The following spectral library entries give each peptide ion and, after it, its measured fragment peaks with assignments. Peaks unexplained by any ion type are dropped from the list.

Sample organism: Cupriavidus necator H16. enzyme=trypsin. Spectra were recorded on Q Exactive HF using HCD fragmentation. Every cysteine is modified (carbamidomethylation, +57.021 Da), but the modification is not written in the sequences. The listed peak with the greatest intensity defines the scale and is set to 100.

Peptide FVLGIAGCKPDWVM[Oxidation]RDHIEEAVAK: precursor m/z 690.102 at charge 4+
	200.140 <4> "y2-H2O"
	218.150 <16> "y2"
	219.149 <100> "a2"
	242.150 <3> "internal GIA"
	247.144 <48> "b2"
	284.197 <7> "internal LGI"
	289.096 <5> "internal AGC"
	289.132 <4> "internal CK"
	317.218 <4> "y3"
	360.228 <3> "b3"
	388.255 <4> "y4"
	417.250 <6> "b4"
	517.300 <3> "y5"
	719.680 <12> "y18^3"
	743.357 <32> "y19^3"
	768.399 <6> "y13-CH4SO^2"
	781.053 <10> "y20^3"
	800.060 <34> "y21^3"
	800.394 <68> "y13^2"
	837.754 <47> "y22^3"
	874.443 <11> "y15-CH4SO^2"
	906.441 <25> "y15^2"
	1047.013 <4> "y18-CH4SO^2"
	1047.521 <6> "b18-H2O^2"
	1050.501 <4> "y17^2"
	1079.014 <10> "y18^2"
	1082.531 <4> "y19-CH4SO^2"
	1114.535 <9> "y19^2"
Match probability: 0.99

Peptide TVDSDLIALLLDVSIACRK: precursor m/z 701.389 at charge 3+
	157.133 <2> "internal IA-CO"
	173.129 <100> "a2"
	185.128 <3> "internal IA"
	199.181 <2> "internal LI-CO"
	201.124 <23> "b2"
	203.066 <2> "internal DS"
	215.103 <2> "internal VD"
	227.176 <2> "internal LI"
	298.212 <6> "internal LIA"
	300.083 <4> "internal DSD-H2O"
	303.214 <2> "y2"
	316.150 <9> "b3"
	318.093 <14> "internal DSD"
	342.202 <2> "internal DLI"
	403.182 <5> "b4"
	411.296 <3> "internal LIAL"
	413.240 <3> "internal DLIA"
	429.235 <2> "internal SDLI"
	431.177 <14> "internal DSDL"
	463.244 <2> "y3"
	500.199 <2> "b5-H2O"
	516.267 <2> "y4-H2O"
	518.209 <1> "b5"
	531.294 <2> "y9^2"
	534.281 <6> "y4"
	587.835 <3> "y10^2"
	644.377 <4> "y11^2"
	647.366 <4> "y5"
	679.894 <10> "y12^2"
	734.397 <12> "y6"
	736.439 <6> "y13^2"
	792.982 <2> "y14^2"
	793.480 <2> "y14^2 isotope"
	833.466 <12> "y7"
	850.490 <3> "y15^2"
	894.009 <4> "y16^2"
	943.016 <2> "y17-NH3^2"
	948.493 <20> "y8"
	951.522 <18> "y17^2"
	1061.577 <24> "y9"
	1174.661 <21> "y10"
	1287.745 <11> "y11"
	1358.783 <19> "y12"
	1471.875 <4> "y13"
Match probability: 0.99

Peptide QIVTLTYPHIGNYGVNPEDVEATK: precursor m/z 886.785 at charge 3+
	197.129 <40> "internal TL-H2O"
	201.123 <10> "internal VT"
	214.155 <100> "a2"
	215.139 <8> "internal TL"
	224.139 <26> "b2-H2O"
	225.123 <12> "b2-NH3"
	235.119 <17> "internal PH"
	242.150 <68> "b2"
	248.161 <14> "y2"
	319.198 <18> "y3"
	323.208 <18> "b3-H2O"
	324.191 <14> "b3-NH3"
	341.219 <14> "b3"
	342.129 <7> "internal PED"
	424.255 <7> "b4-H2O"
	425.239 <24> "b4-NH3"
	444.720 <11> "y8^2"
	448.240 <16> "y4"
	518.286 <15> "b9-H2O^2"
	547.309 <19> "y5"
	662.338 <10> "y6"
	871.922 <17> "y16^2"
	876.958 <8> "b16-H2O^2"
	880.782 <33> "precursor-H2O^3"
	888.431 <65> "y8"
	911.937 <7> "y17-NH3^2"
	920.448 <87> "y17^2"
	1001.977 <17> "y18^2"
	1002.477 <60> "y9"
	1043.993 <7> "y19-NH3^2"
	1052.504 <38> "y19^2"
	1101.539 <12> "y10"
	1109.045 <20> "y20^2"
	1151.063 <7> "y21-NH3^2"
	1158.564 <27> "y11"
	1159.569 <58> "y21^2"
	1200.599 <14> "y22-NH3^2"
	1209.104 <51> "y22^2"
	1321.620 <10> "y12"
	1435.661 <7> "y13"
	1492.692 <57> "y14"
	1605.777 <16> "y15"
	1839.899 <17> "y17"
Match probability: 0.99

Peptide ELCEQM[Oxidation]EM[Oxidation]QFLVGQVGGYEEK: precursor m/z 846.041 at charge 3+
	186.087 <7> "internal GQ"
	215.139 <9> "a2"
	243.134 <5> "b2"
	258.145 <5> "y2-H2O"
	276.101 <7> "internal QM[Oxidation]"
	276.155 <7> "y2"
	285.156 <10> "internal VGQ"
	290.081 <7> "internal CE"
	385.154 <18> "b3-H2O"
	387.187 <7> "y3-H2O"
	403.169 <6> "b3"
	405.144 <4> "internal EQM[Oxidation]"
	405.197 <6> "y3"
	418.139 <5> "internal CEQ"
	514.197 <6> "b4-H2O"
	552.177 <9> "internal QM[Oxidation]EM[Oxidation]"
	568.261 <6> "y4"
	625.284 <12> "y5"
	660.265 <7> "b5"
	682.305 <61> "y6"
	781.373 <30> "y7"
	789.291 <8> "b6-H2O"
	807.300 <6> "b6"
	892.409 <8> "y8-NH3"
	909.432 <8> "y8"
	918.333 <4> "b7-H2O"
	930.409 <5> "y16-NH3^2"
	936.342 <7> "b7"
	949.431 <5> "y9-NH3"
	966.453 <100> "y9"
	1048.495 <5> "y10-NH3"
	1065.522 <62> "y10"
	1083.381 <11> "b8"
	1178.607 <23> "y11"
	1211.438 <18> "b9"
	1325.679 <6> "y12"
	1340.496 <7> "b10-H2O"
	1358.511 <12> "b10"
Match probability: 0.99